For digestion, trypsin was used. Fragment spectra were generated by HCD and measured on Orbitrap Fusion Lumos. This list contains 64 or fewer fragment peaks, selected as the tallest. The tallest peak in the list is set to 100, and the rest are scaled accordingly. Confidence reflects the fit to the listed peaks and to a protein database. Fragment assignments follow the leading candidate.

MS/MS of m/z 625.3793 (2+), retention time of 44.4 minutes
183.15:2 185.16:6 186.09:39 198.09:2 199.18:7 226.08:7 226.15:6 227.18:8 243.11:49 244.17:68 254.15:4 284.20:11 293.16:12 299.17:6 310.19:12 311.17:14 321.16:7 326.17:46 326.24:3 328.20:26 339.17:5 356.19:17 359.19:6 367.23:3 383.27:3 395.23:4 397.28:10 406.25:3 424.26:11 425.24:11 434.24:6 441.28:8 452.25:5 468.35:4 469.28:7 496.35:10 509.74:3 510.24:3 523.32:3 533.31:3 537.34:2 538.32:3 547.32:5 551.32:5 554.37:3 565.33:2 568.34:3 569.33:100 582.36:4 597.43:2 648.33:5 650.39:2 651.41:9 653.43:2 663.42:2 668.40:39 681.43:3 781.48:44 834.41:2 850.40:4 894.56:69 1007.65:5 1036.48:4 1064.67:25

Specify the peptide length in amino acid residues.
It has 12 residues.

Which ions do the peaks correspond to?
| m/z | ion |
|---|---|
| 244.17 | y2 +PK |
| 359.19 | y3 +D |
| 569.33 | y5 +PL |
| 668.40 | y6 +V |
| 781.48 | y7 +L |
| 894.56 | y8 +I |
| 1007.65 | y9 +I |
| 1064.67 | y10 +G |
| 186.09 | b2 +GQ |
| 243.11 | b3 +G |
| 356.19 | b4 +I |
| 469.28 | b5 +I |
| 582.36 | b6 +L |
| 681.43 | b7 +V |
| 226.15 | y2-H2O |
| 551.32 | y5-H2O |
| 650.39 | y6-H2O |
| 226.08 | b3-NH3 |
| 339.17 | b4-NH3 |
| 452.25 | b5-NH3 |
| 565.33 | b6-NH3 |
| 663.42 | b7-H2O |
| 328.20 | a4 |
| 441.28 | a5 |
| 554.37 | a6 |
| 653.43 | a7 |
| 199.18 | int. II-CO |
| 227.18 | int. II |
| 284.20 | int. GII |
| 299.17 | int. QGI |
| 326.17 | int. PLD |
| 326.24 | int. ILV |
| 397.28 | int. GIIL |
| 425.24 | int. VPLD |

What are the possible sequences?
{"GQGIILVPLDPK": "99%"}

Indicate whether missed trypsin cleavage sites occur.
No missed sites.

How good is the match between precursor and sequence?
The expected m/z is 625.3794, making the error -0.1 ppm.

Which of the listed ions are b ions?
b2, b3, b4, b5, b6 and b7.